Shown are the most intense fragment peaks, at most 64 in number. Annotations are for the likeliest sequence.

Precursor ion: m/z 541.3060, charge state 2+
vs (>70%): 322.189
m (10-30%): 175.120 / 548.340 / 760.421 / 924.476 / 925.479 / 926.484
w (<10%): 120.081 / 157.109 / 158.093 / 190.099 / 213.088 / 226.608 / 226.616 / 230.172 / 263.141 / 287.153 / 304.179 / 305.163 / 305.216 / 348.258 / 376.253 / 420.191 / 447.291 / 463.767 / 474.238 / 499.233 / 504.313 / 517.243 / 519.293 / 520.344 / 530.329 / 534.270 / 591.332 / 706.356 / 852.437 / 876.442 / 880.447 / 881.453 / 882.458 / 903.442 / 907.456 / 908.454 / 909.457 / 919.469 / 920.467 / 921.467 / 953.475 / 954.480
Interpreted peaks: 120.081 (imm. F), 157.109 (y1-H2O), 158.093 (y1-NH3), 175.120 (y1), 213.088 (int. PD), 304.179 (y2-H2O), 305.163 (y2-NH3), 305.216 (whole tag), 322.189 (y2), 348.258 (a1), 376.253 (b1), 420.191 (y3-NH3), 447.291 (b2), 517.243 (y4-NH3), 520.344 (a3), 530.329 (b3-H2O), 534.270 (y4), 548.340 (b3), 706.356 (y6), 760.421 (b5)
Proposed peptides:
  (tmtpro)-AATPDFR: 99%
PTMs: a TMTpro tag on the N-terminus
Formula: C42[13C]7H77N11[15N]2O14
Precursor error: +7.9 ppm
Intensity explained: 63%
Source protein: Myosin light chain kinase, smooth muscle (Mylk, Q6PDN3)
Protein's organism: Mus musculus
Neutral mass: 1080.597 Da
Order taken from the database: P4-D5

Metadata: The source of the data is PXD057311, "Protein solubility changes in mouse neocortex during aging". Sample from Mus musculus. Conditions of this sample: run type: fraction series; material: neocortex; fraction: basic pH fraction 54. The proteins were cleaved with trypsin. Instrument = Orbitrap Exploris 480; fragmentation = HCD.